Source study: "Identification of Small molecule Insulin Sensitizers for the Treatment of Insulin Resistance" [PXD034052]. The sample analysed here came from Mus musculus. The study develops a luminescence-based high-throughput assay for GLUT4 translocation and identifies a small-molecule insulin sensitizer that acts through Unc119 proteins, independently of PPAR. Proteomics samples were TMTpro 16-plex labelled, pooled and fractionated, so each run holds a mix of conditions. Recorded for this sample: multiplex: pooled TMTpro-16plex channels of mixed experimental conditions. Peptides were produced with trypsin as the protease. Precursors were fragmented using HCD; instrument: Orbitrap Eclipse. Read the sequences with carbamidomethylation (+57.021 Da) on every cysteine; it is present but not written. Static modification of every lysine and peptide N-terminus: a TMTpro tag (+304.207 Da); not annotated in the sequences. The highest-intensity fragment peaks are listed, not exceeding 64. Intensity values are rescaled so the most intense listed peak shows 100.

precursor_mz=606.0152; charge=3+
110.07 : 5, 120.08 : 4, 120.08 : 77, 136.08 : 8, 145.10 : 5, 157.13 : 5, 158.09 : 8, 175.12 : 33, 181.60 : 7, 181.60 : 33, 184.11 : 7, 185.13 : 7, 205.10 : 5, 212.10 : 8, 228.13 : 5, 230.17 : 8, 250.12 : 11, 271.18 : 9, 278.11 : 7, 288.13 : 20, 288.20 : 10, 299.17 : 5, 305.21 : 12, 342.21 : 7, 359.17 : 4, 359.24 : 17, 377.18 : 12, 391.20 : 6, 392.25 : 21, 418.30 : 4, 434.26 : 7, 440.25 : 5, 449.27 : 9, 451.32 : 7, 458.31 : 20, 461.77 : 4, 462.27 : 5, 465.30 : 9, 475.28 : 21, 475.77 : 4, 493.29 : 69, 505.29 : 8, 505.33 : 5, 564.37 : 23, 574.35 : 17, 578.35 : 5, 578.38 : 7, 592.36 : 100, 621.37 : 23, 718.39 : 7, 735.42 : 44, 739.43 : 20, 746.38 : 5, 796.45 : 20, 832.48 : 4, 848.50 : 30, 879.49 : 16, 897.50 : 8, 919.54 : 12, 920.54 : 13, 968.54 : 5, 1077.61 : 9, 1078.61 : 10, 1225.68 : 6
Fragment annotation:
* 120.08 = Imm-F
* 136.08 = Imm-Y
* 157.13 = int. AL-CO
* 158.09 = y1-NH3+
* 175.12 = y1+
* 185.13 = int. AL
* 205.10 = int. FG
* 228.13 = int. LN
* 250.12 = int. NY-CO
* 271.18 = y2-NH3+
* 278.11 = int. NY
* 288.20 = y2+
* 299.17 = int. ALN
* 305.21 = tag ion
* 342.21 = y3-NH3+
* 359.24 = y3+
* 377.18 = int. NYV
* 391.20 = int. LNY
* 392.25 = b1+
* 458.31 = y4+
* 465.30 = a2+
* 475.28 = b2-H2O+
* 493.29 = b2+
* 564.37 = a3+
* 574.35 = b3-H2O+
* 592.36 = b3+
* 621.37 = y5+
* 718.39 = y6-NH3+
* 735.42 = y6+
* 739.43 = b4+
* 796.45 = b5+
* 848.50 = y7+
* 879.49 = b6-H2O+
* 897.50 = b6+
* 919.54 = y8+
* 920.54 = y8+ 13C
* 968.54 = b7+
* 1077.61 = y10+
* 1078.61 = y10+ 13C
Plausible peptides:
1) STVFGTALNYVALR (confidence 99%)
Calculated mass: 1815.0215 Da
Taxon: Mus musculus
Neutral mass: 1815.024 Da
Order not fixed by the main ion series: none